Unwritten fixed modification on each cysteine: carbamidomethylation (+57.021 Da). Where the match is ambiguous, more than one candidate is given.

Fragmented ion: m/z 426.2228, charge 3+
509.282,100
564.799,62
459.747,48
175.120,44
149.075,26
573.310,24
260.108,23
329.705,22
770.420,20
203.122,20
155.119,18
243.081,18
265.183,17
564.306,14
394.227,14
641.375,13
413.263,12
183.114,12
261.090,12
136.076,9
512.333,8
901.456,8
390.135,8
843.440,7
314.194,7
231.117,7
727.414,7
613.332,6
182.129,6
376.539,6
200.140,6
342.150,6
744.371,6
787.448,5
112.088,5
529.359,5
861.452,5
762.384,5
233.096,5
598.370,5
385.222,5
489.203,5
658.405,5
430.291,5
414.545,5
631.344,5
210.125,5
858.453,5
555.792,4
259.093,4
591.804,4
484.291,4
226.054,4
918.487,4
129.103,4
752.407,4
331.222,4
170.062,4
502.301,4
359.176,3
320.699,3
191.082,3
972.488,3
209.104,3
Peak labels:
175.120	y1 +R
331.222	y2 +R
430.291	y3 +V
529.359	y4 +V
265.183	y4²⁺
658.405	y5 +E
329.705	y5²⁺
787.448	y6 +E
394.227	y6²⁺
918.487	y7 +M
459.747	y7²⁺
509.282	y8²⁺ +V
573.310	y9²⁺ +Q
260.108	b2 +MQ
359.176	b3 +V
314.194	y2-NH3
413.263	y3-NH3
512.333	y4-NH3
641.375	y5-NH3
320.699	y5-H2O²⁺
770.420	y6-NH3
385.222	y6-H2O²⁺
901.456	y7-NH3
564.306	y9-H2O²⁺
564.799	y9-NH3²⁺
243.081	b2-NH3
342.150	b3-NH3
203.122	internal VM-CO
231.117	internal VM
233.096	internal ME-CO
259.093	internal EE
261.090	internal ME
390.135	internal MEE
484.291	internal EVVR
489.203	internal VMEE
112.088	imm. R-NH3
Peptide matches:
1. MQVMEEVVRR: very strong, 99%
Modifications: none
Error: +3.0 ppm
Taxon: Homo sapiens
Measured neutral mass: 1275.647 Da
Residues whose order the peaks leave open: none

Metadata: The sample under study is from Homo sapiens. Peptide fragmentation: HCD.